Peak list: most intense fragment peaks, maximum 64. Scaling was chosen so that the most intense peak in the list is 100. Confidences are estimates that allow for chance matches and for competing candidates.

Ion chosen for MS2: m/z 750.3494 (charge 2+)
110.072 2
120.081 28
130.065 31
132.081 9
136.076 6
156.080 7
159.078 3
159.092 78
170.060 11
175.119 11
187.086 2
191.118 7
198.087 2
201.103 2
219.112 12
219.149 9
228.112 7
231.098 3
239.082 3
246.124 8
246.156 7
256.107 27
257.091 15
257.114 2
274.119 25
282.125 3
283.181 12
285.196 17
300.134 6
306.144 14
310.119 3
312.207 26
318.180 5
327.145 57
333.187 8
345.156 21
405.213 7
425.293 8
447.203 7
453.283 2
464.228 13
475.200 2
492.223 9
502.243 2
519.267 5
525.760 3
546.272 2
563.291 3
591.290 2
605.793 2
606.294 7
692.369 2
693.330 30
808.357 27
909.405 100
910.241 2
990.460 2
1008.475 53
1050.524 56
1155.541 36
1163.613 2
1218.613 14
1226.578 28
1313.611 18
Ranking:
1. WSAFVTDSSWSAR	99%
Modifications: none | Formula: C68H94N18O21 | Calculated mass: 1498.6841 Da | Explained intensity: 69% | Protein: Galectin-3-binding protein (LGALS3BP, Q08380) | Location: 414-426
Marked peaks:
* 120.081 = imm F
* 159.092 = imm W
* 175.119 = y1+
* 191.118 = int(AF-CO)
* 219.112 = int(AF)
* 246.124 = a2+
* 246.156 = y2+
* 256.107 = b2-H2O+
* 274.119 = b2+
* 306.144 = int(SAF)
* 318.180 = int(AFV)
* 327.145 = b3-H2O+
* 333.187 = y3+
* 345.156 = b3+
* 405.213 = int(SAFV)
* 464.228 = a4+
* 492.223 = b4+
* 502.243 = y4-NH3+
* 519.267 = y4+
* 591.290 = b5+
* 606.294 = y5+
* 693.330 = y6+
* 808.357 = y7+
* 909.405 = y8+
* 990.460 = y9-H2O+
* 1008.475 = y9+
* 1155.541 = y10+
* 1226.578 = y11+
* 1313.611 = y12+

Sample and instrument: Source species: Homo sapiens. Exosomes secreted by four epithelial ovarian cancer cell lines (OVCAR3, OVCAR433, OVCAR5, SKOV3) were profiled by shotgun proteomics to achieve deep coverage. The exosome proteomes were compared with public exosome data and the NCI 60 cell line proteome; each cell line was sampled at different passages with duplicate injections. The peptide ions were fragmented by HCD.